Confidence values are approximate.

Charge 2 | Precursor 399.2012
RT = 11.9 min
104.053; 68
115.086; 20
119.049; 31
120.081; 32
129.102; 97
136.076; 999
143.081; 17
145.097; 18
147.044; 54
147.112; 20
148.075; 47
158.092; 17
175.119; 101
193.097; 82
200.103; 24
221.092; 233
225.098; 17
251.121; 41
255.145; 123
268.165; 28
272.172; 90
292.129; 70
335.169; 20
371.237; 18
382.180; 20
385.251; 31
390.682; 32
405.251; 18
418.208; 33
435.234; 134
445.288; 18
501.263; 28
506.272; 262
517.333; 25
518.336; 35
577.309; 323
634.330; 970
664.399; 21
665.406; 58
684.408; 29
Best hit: YGAAYPR
Probability correct: 0.99
Modified residues: none
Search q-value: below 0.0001
Measured neutral mass: 796.388 Da
Interpreted peaks:
175.119  y_1
272.172  y_2
435.234  y_3
506.272  y_4
577.309  y_5
634.330  y_6
221.092  b_2
292.129  b_3
158.092  y_1-NH3
255.145  y_2-NH3
418.208  y_3-NH3
193.097  a_2
115.086  int(AA-CO)
143.081  int(AA)
200.103  int(GAA)
136.076  Imm-Y

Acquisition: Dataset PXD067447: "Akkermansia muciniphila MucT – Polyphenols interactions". Organism(s): Akkermansia muciniphila ATCC BAA-835. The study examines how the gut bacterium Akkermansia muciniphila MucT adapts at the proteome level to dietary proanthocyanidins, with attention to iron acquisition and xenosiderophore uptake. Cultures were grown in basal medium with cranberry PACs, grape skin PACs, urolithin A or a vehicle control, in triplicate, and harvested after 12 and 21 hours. Sample conditions: strain: MucT (ATCC BAA-835); material: cells; medium: basal medium; treatment: vehicle control; time: 12 h. Enzyme used for proteolysis: trypsin. Mass spectrometer Orbitrap Exploris 480, fragmentation HCD.